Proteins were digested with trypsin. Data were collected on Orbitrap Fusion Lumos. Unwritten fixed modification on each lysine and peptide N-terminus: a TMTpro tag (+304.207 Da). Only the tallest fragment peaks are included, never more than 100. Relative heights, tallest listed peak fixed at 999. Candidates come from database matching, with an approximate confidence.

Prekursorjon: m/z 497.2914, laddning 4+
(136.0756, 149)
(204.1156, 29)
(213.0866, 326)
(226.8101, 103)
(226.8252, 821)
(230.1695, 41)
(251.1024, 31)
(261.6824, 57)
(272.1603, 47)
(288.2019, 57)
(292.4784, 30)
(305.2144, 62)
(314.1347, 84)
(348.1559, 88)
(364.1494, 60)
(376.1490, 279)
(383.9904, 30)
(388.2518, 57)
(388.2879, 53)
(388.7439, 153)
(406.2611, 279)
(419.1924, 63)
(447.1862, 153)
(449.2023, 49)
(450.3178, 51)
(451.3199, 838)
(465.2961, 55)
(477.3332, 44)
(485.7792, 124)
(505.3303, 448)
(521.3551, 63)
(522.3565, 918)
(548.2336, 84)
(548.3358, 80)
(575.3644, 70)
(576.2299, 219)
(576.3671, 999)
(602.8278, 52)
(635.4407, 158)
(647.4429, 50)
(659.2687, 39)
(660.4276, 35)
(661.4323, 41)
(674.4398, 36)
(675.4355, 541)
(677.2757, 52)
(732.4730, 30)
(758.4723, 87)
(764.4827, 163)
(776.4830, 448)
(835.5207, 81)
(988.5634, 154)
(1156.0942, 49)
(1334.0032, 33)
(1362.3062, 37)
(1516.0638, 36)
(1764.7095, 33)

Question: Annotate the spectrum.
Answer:
ion	m/z
y1	451.3199
y2	522.3565
y2^2	261.6824
y3	635.4407
y4	764.4827
y5	835.5207
b1	406.2611
b2	505.3303
b3	576.3671
b4	675.4355
b5	776.4830
b7	988.5634
b5-18	758.4723
a2	477.3332
a4	647.4429
int. PD	213.0866
int. AVT	272.1603
int. TPD	314.1347
int. YAE	364.1494
int. PDY	376.1490
int. PDYA	447.1862
int. PDYAE	576.2299
immonium Y	136.0756
intact tag	305.2144

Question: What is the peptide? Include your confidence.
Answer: TVAVTPDYAEIAK
Match confidence: 99%